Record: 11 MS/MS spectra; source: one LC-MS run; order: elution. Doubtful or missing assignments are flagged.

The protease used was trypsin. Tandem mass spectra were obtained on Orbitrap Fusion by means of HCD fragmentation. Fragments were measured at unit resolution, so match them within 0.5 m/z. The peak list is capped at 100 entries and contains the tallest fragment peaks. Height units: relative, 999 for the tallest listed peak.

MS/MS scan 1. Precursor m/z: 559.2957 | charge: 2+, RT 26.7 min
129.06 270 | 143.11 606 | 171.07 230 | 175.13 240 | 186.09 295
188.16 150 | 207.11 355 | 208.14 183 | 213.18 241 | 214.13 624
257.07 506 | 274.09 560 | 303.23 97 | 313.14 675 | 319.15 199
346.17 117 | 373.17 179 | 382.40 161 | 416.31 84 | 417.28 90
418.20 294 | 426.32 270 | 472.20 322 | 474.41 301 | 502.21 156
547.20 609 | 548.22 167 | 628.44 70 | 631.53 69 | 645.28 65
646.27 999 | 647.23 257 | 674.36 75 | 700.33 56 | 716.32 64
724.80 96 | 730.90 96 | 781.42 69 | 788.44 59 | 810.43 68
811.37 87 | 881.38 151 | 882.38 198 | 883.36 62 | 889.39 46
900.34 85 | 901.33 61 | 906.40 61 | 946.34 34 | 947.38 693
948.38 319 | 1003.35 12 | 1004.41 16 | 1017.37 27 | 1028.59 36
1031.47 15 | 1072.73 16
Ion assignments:
175.13 y1+ +R
303.23 y2+ +K
418.20 y3+ +D
547.20 y4+ +E
274.09 y4++
646.27 y5+ +V
889.39 y7+ +KD
1004.41 y8+ +D
472.20 b4+
700.33 b6+ +VE
628.44 y5-H2O+
548.22 y4+ isotope
647.23 y5+ isotope
Rank 1: IDKDVEDKR - 99%
Mass error: -0.6 ppm | Share of listed intensity explained: 31% | Species: Mus musculus | Order not fixed by the main ion series: K3-D4

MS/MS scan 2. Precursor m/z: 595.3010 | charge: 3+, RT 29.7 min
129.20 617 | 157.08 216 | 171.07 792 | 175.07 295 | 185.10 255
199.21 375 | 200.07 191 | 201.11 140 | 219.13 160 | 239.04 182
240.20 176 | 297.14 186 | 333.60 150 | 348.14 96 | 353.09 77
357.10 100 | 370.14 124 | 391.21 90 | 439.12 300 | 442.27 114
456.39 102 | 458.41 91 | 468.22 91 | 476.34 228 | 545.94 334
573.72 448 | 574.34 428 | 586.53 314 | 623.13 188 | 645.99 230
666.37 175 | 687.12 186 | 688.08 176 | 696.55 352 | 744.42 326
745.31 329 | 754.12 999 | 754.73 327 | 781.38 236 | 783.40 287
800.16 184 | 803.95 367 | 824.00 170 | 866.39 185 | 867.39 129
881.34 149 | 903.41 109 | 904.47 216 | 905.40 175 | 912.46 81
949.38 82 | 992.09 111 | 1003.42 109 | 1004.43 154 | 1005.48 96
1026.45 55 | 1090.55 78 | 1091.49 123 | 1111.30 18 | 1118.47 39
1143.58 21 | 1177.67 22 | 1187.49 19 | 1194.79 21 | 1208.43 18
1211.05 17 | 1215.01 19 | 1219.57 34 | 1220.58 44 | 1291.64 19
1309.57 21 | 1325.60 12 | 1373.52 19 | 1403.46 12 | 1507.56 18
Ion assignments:
175.07 y1+ +R
439.12 y3+ +YT
666.37 y5+ +KV
333.60 y5++
781.38 y6+ +D
391.21 y6++
783.40 y13++
219.13 b2+ +M[Oxidation]A
1003.42 b9+
1118.47 b10+ +D
754.73 b13++ +KVY
157.08 y1-H2O+
1219.57 y10-NH3+
1090.55 a10+
Rank 1: M[Oxidation]ASELLDVQDKVYTR - 80%

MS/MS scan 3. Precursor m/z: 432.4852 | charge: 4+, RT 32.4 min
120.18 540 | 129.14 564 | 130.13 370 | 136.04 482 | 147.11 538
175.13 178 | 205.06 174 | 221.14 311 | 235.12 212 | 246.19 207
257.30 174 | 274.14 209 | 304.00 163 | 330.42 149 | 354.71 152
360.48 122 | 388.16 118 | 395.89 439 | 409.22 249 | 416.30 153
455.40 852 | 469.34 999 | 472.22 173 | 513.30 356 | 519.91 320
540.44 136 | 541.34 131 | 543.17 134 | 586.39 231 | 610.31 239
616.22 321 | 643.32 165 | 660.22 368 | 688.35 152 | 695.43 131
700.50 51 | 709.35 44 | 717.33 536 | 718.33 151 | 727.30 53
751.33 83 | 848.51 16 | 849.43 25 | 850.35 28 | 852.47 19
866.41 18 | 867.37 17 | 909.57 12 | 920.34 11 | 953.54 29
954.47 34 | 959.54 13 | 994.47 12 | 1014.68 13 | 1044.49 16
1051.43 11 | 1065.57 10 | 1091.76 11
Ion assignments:
147.11 y1+ +K
246.19 y2+ +V
409.22 y3+ +Y
205.06 y3++
643.32 y5+ +SF
994.47 y8+ +GFM[Oxidation]
717.33 y12++
395.89 b7++
543.17 b9++ +FM[Oxidation]
586.39 b10++ +S
660.22 b11++ +F
129.14 a1+ or y1-H2O+
469.34 y7++ or b8++
120.18 imm. F
136.04 imm. Y
Rank 1: RHGIRLGFM[Oxidation]SFYVK - 99%
Mass error: -1.2 ppm | Share of listed intensity explained: 49% | Order not fixed by the main ion series: R1-H2, G3-L6, F8-M9

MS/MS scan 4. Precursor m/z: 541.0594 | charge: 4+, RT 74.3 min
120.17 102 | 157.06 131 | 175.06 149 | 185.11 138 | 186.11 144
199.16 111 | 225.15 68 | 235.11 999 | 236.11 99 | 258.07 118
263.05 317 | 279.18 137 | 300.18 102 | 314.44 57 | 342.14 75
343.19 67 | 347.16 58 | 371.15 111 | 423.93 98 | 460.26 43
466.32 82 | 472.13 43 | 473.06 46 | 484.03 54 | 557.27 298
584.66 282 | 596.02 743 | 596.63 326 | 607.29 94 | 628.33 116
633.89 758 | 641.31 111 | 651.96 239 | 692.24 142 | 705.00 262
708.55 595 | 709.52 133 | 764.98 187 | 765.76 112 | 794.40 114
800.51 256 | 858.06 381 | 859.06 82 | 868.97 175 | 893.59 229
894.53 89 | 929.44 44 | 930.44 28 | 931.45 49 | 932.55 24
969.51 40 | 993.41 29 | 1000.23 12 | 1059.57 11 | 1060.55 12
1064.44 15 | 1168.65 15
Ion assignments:
175.06 y1+ +R
607.29 y5+
931.45 y8+ +PQV
466.32 y8++
1059.57 y9+ +K
651.96 y11++ +SR
708.55 y12++ +L
764.98 y13++ +I
800.51 y14++ +A
858.06 y15++ +D
893.59 y16++ +A
596.02 y16+++
633.89 y17+++ +I
263.05 b2+ +DF
157.06 y1-H2O+
235.11 a2+
120.17 imm. F
932.55 y8+ isotope
Rank 1: DFIADAILSRKPQVVGIYR - 99%
Mass error: +1.4 ppm | Share of listed intensity explained: 57% | Order not fixed by the main ion series: D1-F2, S9-R10, P12-V14, V15-Y18

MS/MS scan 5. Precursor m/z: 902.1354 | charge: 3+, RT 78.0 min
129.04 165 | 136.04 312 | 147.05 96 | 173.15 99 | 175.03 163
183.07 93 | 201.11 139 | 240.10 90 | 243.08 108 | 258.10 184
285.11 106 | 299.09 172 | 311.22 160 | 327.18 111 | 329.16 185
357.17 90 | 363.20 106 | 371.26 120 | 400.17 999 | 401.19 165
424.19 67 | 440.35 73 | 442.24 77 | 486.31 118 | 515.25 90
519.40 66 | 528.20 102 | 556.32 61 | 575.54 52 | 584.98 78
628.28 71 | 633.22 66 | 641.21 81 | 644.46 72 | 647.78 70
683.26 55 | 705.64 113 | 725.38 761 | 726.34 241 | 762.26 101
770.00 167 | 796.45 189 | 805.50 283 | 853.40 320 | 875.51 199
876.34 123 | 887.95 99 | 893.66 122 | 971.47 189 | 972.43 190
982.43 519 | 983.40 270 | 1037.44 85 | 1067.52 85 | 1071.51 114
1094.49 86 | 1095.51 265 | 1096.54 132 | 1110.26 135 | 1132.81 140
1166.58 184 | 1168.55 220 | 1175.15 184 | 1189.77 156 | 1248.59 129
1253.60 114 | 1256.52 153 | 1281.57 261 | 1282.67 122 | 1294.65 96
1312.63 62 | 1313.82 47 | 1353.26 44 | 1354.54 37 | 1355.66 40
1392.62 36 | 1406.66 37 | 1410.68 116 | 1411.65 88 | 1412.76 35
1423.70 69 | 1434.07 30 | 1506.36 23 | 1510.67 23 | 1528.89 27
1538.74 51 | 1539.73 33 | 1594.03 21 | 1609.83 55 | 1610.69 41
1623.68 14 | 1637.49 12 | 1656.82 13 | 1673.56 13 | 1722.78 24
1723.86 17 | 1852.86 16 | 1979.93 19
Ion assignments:
175.03 y1+ +R
400.17 y3+ +PQ
515.25 y4+ +D
628.28 y5+ +L
725.38 y6+ +P
363.20 y6++
853.40 y7+ +Q
982.43 y8+ +E
1095.51 y9+ +I
1166.58 y10+ +A
1294.65 y11+ +Q
647.78 y11++
1423.70 y12+ +E
1110.26 y19++
201.11 b2+ +EA
258.10 b3+ +G
357.17 b4+ +V
486.31 b5+ +E
528.20 b10++
1168.55 b11+ +L
584.98 b11++
1281.57 b12+ +I
641.21 b12++
1410.68 b13+ +E
705.64 b13++
1538.74 b14+ +Q
770.00 b14++
1609.83 b15+ +A
805.50 b15++
1722.78 b16+ +I
1979.93 b18+ +EQ
285.11 y2-H2O+
1406.66 y12-NH3+
183.07 b2-H2O+
240.10 b3-H2O+
1037.44 b10-H2O+
1392.62 b13-H2O+
796.45 b15-H2O++
1256.52 b23-H2O++
329.16 a4+
401.19 y3+ isotope
726.34 y6+ isotope
983.40 y8+ isotope
1096.54 y9+ isotope
1282.67 b12+ isotope
1411.65 b13+ isotope
1539.73 b14+ isotope
1610.69 b15+ isotope
1723.86 b16+ isotope
Rank 1: EAGVEEQGRVLIEQAIEQPLDPQR - 99%
Mass error: +0.6 ppm | Share of listed intensity explained: 65% | Order not fixed by the main ion series: E1-A2, E6-V10, P22-Q23

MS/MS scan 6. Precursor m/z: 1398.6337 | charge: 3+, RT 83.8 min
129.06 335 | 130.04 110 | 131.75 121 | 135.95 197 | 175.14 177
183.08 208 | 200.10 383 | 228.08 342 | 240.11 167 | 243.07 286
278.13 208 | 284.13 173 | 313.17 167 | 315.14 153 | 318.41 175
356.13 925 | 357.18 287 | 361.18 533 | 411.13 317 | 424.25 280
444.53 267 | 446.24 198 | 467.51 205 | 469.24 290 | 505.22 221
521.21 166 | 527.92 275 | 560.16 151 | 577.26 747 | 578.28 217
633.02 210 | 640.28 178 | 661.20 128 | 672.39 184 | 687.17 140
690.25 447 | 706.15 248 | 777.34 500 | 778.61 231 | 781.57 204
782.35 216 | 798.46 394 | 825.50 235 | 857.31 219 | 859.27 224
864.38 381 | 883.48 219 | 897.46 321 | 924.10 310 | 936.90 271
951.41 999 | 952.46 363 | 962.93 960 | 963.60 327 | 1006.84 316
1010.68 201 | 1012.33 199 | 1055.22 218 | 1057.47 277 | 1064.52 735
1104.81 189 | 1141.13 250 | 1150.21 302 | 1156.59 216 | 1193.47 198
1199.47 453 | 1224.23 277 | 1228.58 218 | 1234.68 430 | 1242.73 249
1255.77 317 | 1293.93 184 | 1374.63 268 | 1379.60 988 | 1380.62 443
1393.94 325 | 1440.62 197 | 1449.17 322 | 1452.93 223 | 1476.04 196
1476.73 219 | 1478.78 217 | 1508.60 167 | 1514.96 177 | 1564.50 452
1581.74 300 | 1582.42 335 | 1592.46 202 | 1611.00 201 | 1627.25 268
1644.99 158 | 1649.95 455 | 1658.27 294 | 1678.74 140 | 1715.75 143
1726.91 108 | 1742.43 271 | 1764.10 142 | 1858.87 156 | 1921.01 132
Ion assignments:
175.14 y1+ +R
361.18 y2+ +W
577.26 y4+ +SE
690.25 y5+ +I
777.34 y6+ +S
864.38 y7+ +S
951.41 y8+ +S
1064.52 y9+ +L
1379.60 y12+ +GEE
1581.74 y14+ +SD
1242.73 y34+++
228.08 b2+ +LN
356.13 b3+ +Q
469.24 b4+ +L
798.46 b7+ +SNQ
897.46 b8+ +V
1012.33 b9+ +D
560.16 y4-NH3+
672.39 y5-H2O+
1678.74 y15-H2O+
200.10 a2+
962.93 y17++ or b17++
1193.47 y10+ or y22++
357.18 b3+ isotope
578.28 y4+ isotope
952.46 y8+ isotope
1380.62 y12+ isotope
Rank 1: LNQLSNQVDNLRLADNDSDGSPMDSDGEELSSSISEWR - 99%
Mass error: +1.6 ppm | Share of listed intensity explained: 41% | Order not fixed by the main ion series: L1-N2, S5-Q7, N10-D24, S25-D26, G27-E29, S35-E36

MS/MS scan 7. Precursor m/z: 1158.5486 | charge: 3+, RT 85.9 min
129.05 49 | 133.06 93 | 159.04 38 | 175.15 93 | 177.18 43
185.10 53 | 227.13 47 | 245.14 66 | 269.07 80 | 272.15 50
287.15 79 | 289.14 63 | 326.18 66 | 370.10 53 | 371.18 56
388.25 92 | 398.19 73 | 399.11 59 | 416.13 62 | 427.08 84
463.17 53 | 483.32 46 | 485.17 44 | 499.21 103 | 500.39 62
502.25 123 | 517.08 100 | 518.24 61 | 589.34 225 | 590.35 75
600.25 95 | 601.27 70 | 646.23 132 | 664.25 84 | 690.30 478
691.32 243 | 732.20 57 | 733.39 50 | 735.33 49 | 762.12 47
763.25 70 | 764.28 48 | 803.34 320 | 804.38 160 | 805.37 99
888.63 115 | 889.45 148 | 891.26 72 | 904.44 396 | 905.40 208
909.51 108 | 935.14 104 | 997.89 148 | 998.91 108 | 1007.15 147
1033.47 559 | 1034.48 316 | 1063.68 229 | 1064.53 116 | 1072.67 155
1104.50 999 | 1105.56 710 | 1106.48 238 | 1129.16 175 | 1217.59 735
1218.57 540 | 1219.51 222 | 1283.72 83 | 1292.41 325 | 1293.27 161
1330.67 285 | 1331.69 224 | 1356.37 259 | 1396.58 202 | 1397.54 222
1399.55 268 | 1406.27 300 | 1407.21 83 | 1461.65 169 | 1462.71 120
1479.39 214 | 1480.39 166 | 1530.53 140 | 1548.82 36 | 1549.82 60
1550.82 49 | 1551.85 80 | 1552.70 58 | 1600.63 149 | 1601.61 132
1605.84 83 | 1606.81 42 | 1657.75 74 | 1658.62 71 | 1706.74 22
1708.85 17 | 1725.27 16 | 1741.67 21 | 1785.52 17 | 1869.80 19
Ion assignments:
175.15 y1+ +R
289.14 y2+ +N
388.25 y3+ +V
502.25 y4+ +N
589.34 y5+ +S
690.30 y6+ +T
803.34 y7+ +L
904.44 y8+ +T
1033.47 y9+ +E
1217.59 y11+ +IA
1330.67 y12+ +I
1461.65 y13+ +M
1548.82 y14+ +S
1605.84 y15+ +G
1292.41 y24++
1356.37 y25++ +Q
1479.39 y27++ +FV
287.15 b4+
416.13 b5+ +E
517.08 b6+ +T
664.25 b7+ +F
763.25 b8+ +V
891.26 b9+ +Q
1396.58 b13+
1600.63 b15+ +GF
1657.75 b16+ +G
935.14 b18++ +PN
1007.15 b20++ +GS
1072.67 b21++ +M
1129.16 b22++ +I
272.15 y2-NH3+
370.10 y3-H2O+
371.18 y3-NH3+
485.17 y4-NH3+
269.07 b4-H2O+
398.19 b5-H2O+
499.21 b6-H2O+
646.23 b7-H2O+
997.89 b20-H2O++
735.33 a8+
1104.50 y10+ or b11+
590.35 y5+ isotope
691.32 y6+ isotope
804.38 y7+ isotope
905.40 y8+ isotope
1034.48 y9+ isotope
1218.57 y11+ isotope
1331.69 y12+ isotope
1462.71 y13+ isotope
1601.61 b15+ isotope
1606.81 y15+ isotope
1658.62 b16+ isotope
Rank 1: GGGDETFVQGRYEGFGPNGSMIIAETLTSNVNR - 99%
Mass error: -2.2 ppm | Share of listed intensity explained: 66% | Order not fixed by the main ion series: G1-D4, G10-E13, G14-F15, P17-N18, I23-A24

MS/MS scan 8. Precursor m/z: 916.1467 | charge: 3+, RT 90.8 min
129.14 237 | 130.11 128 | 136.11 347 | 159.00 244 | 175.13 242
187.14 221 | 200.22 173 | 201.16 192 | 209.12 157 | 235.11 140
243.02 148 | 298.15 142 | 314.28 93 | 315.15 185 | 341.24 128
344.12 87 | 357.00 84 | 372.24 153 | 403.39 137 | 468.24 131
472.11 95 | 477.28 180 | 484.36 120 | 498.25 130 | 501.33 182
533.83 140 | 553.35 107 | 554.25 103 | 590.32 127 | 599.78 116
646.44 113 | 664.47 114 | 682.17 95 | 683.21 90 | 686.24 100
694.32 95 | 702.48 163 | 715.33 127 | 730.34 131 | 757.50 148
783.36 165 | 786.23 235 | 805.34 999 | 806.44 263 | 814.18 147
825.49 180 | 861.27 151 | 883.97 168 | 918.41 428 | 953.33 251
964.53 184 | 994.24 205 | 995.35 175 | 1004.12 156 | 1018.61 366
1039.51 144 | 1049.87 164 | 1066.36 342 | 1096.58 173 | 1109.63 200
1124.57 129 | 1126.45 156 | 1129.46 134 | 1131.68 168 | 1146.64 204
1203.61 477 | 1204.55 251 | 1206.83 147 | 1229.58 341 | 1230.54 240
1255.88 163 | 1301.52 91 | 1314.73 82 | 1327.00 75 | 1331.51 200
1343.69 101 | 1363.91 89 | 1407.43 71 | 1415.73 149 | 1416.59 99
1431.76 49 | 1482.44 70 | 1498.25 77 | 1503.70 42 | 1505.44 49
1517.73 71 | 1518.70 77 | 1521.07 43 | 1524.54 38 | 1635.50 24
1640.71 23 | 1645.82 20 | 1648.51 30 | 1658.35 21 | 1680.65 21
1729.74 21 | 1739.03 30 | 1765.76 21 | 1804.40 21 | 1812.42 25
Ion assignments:
175.13 y1+ +R
805.34 y7+
403.39 y7++
918.41 y8+ +I
1146.64 y10+ +EV
1203.61 y11+ +G
1331.51 y12+ +Q
1517.73 y13+ +W
1680.65 y14+ +Y
825.49 b8+
953.33 b9+ +Q
477.28 b9++
1066.36 b10+ +L
533.83 b10++
1229.58 b11+ +Y
1415.73 b12+ +W
1729.74 b15+ +QGE
1129.46 y10-NH3+
1039.51 b19-H2O++
136.11 imm. Y
159.00 imm. W
806.44 y7+ isotope
1204.55 y11+ isotope
1230.54 b11+ isotope
1416.59 b12+ isotope
1518.70 y13+ isotope
Rank 1: QLADRVAAQLYWQGEVIPGEISFR - 98%
Mass error: -2.0 ppm | Share of listed intensity explained: 41% | Order not fixed by the main ion series: Q1-A8, P18-F23

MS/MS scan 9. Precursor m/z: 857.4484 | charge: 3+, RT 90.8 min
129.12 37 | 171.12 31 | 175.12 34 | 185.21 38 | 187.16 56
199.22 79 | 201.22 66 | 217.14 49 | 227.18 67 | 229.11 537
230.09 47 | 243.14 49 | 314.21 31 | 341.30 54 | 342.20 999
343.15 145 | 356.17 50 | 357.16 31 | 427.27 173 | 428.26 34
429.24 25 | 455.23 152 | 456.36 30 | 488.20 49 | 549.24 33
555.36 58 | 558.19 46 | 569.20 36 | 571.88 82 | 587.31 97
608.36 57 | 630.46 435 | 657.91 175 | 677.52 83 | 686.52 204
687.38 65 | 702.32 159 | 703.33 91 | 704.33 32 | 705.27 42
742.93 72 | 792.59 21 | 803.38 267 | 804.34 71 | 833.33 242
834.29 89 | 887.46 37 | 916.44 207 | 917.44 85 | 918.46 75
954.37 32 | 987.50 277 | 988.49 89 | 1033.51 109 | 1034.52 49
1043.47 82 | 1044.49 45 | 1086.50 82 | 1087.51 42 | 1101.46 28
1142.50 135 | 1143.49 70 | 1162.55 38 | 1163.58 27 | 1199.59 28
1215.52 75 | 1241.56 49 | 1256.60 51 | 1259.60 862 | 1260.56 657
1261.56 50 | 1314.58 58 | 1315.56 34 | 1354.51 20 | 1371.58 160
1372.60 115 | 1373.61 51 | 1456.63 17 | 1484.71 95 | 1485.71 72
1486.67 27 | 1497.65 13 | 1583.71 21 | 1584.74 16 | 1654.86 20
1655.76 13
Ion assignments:
175.12 y1+ +R
488.20 y4+ +QNA
587.31 y5+ +V
702.32 y6+ +D
803.38 y7+ +T
916.44 y8+ +I
987.50 y9+ +A
1086.50 y10+ +V
1199.59 y11+ +L
1256.60 y12+ +G
569.20 b5+
954.37 b8+ +TQR
1101.46 b9+ +F
1215.52 b10+ +N
608.36 b10++
1314.58 b11+ +V
657.91 b11++
1371.58 b12+ +G
686.52 b12++
1484.71 b13+ +L
742.93 b13++
1583.71 b14+ +V
792.59 b14++
1654.86 b15+ +A
229.11 y2-NH3+
342.20 y3-H2O+
677.52 b12-H2O++
1033.51 b19-NH3++ or b19-H2O++
1043.47 y19-NH3++ or y19-H2O++
703.33 y6+ isotope
804.34 y7+ isotope
917.44 y8+ isotope
988.49 y9+ isotope
1087.51 y10+ isotope
1315.56 b11+ isotope
1372.60 b12+ isotope
1485.71 b13+ isotope
1584.74 b14+ isotope
1655.76 b15+ isotope
Rank 1: [Gln->pyro-Glu]-QLDQTTQRFNVGLVAITDVQNAR - 99%
Mass error: -0.6 ppm | Share of listed intensity explained: 51% | Order not fixed by the main ion series: Q1-T5, T6-R8, Q20-A22

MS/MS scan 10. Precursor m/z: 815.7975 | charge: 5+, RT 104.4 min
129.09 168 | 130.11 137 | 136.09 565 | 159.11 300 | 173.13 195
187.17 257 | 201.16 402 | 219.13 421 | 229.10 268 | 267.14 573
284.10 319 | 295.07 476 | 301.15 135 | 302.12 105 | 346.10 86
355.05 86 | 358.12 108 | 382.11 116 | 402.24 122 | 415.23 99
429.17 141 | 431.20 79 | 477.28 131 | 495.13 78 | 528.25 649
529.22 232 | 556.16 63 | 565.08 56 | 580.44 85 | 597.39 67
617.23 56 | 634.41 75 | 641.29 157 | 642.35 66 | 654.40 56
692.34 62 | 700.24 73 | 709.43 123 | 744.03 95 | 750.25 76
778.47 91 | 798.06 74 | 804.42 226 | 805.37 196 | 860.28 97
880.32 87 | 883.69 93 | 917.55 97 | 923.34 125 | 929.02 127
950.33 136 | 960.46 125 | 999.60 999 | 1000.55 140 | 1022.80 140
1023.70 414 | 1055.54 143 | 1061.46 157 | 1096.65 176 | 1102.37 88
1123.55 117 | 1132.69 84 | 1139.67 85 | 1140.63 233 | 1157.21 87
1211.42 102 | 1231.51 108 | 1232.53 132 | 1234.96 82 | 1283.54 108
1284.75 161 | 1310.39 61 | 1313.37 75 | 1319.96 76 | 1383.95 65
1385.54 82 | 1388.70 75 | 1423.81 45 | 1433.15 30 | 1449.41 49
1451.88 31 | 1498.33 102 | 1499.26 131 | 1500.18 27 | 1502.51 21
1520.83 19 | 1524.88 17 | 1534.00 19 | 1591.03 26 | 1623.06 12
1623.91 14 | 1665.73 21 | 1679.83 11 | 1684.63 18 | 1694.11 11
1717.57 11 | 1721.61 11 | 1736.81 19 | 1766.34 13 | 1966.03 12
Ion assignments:
284.10 y2+ +HK
431.20 y3+ +F
528.25 y4+ +P
641.29 y5+ +L
804.42 y6+ +Y
960.46 y8+ +GV
1231.51 y11+ +GVD
1319.96 y23++
880.32 y23+++
1383.95 y24++ +E
923.34 y24+++
1498.33 y26++ +PM
999.60 y26+++
1591.03 y28++ +NA
295.07 b2+ +YM
495.13 b4+ +LS
709.43 b6+ +LT
129.09 y1-H2O+
477.28 b4-H2O+
692.34 b6-NH3+
267.14 a2+ or y2-NH3+
136.09 imm. Y
159.11 imm. W
529.22 y4+ isotope
642.35 y5+ isotope
Rank 1: YMLSLTWNAPMEAFTEKDQFFHGVGVDGVYLPFHK - 98%
Mass error: +0.7 ppm | Share of listed intensity explained: 44% | Order not fixed by the main ion series: Y1-M2, L3-S4, L5-T6, N8-A9, P10-M11, A13-V24, G25-D27, G28-V29, H34-K35

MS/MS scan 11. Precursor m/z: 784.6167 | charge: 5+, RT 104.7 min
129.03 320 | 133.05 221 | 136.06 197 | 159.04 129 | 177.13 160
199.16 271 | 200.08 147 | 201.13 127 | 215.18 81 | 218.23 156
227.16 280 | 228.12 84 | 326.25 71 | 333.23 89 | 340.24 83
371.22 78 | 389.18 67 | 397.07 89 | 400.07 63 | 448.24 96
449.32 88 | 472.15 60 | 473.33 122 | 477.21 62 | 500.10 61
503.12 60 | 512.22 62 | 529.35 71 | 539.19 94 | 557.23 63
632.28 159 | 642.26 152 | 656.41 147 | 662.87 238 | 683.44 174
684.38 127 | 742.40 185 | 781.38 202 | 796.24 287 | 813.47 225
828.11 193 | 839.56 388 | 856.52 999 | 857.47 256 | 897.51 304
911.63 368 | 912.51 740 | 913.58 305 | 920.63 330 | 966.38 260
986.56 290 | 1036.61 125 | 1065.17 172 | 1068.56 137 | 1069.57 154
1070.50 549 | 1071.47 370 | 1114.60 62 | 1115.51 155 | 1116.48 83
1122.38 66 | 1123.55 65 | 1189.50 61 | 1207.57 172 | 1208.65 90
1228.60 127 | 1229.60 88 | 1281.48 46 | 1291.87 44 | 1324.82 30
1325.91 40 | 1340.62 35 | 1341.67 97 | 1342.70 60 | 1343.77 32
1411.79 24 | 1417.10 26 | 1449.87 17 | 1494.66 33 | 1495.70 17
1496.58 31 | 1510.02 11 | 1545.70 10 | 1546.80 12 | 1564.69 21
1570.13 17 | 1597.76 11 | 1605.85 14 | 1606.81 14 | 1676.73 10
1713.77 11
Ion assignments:
218.23 y2+ +AK
333.23 y3+ +D
448.24 y4+ +D
632.28 y6+ +AL
1070.50 y10+
1207.57 y11+ +H
1597.76 y14+ +YNI
828.11 y15++ +G
856.52 y16++ +G
920.63 y17++ +Q
1036.61 y19++ +TM
1065.17 y20++ +G
473.33 b5+
683.44 b7+ +PL
796.24 b8+ +L
897.51 b9+ +T
1564.69 b15+
839.56 b16++ +L
129.03 y1-H2O+
1189.50 y11-H2O+
159.04 a2+
781.38 parent-H2O^5
136.06 imm. Y
1071.47 y10+ isotope
1208.65 y11+ isotope
Rank 1: GEAKSPLLTPEKAIELLGTMQGGYNIHPLIDALDDAK - 99%
Mass error: +0.6 ppm | Share of listed intensity explained: 44% | Order not fixed by the main ion series: G1-S5, P6-L7, P10-E15, T19-M20, Y24-I26, P28-D31, A32-L33, A36-K37